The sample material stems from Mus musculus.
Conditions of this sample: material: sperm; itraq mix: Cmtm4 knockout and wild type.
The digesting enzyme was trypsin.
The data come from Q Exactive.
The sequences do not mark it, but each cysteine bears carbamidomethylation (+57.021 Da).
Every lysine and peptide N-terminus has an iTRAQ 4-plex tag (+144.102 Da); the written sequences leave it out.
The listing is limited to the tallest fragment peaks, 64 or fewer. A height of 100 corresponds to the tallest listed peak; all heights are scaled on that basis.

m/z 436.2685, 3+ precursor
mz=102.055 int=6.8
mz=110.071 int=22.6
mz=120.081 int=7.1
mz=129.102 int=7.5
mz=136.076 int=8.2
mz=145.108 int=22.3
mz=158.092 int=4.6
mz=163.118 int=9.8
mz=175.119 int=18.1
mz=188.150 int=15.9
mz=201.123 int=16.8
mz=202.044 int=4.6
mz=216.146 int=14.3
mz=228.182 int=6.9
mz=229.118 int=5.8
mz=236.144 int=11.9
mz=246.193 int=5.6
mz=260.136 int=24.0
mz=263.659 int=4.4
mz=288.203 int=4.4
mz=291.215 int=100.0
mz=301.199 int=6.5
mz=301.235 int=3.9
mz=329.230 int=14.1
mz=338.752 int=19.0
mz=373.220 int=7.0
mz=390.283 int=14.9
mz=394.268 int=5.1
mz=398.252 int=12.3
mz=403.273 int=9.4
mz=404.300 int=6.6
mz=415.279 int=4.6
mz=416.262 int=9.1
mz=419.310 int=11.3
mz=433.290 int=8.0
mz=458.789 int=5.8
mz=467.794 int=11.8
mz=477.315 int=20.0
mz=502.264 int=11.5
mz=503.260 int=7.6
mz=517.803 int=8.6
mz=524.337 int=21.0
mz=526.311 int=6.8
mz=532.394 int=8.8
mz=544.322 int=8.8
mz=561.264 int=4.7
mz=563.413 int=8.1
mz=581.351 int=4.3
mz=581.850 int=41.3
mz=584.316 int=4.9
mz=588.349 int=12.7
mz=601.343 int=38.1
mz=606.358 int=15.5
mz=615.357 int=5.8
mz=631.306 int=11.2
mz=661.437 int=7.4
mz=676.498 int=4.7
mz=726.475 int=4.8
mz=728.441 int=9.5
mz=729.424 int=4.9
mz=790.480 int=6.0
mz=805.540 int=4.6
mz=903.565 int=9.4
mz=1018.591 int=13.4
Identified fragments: {"102.06": "immonium E", "145.11": "cleaved tag", "260.14": "b(1)", "291.22": "y(1)", "338.75": "y(3)(2+)", "373.22": "b(2)", "394.27": "y(4)-H2O(2+)", "403.27": "y(4)(2+)", "458.79": "y(5)-H2O(2+)", "467.79": "y(5)(2+)", "502.26": "b(3)", "524.34": "y(6)(2+)", "563.41": "y(2)", "631.31": "b(4)", "676.50": "y(3)", "805.54": "y(4)"}
Interpretation: DLEELKK (confident)
Modifications: only the fixed ones
Molecular formula: C50[13C]9H103N12[15N]3O17
Calculated monoisotopic mass: 1305.7869 Da
Share of listed intensity explained: 35%
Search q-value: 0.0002
Residues the ladder does not order: none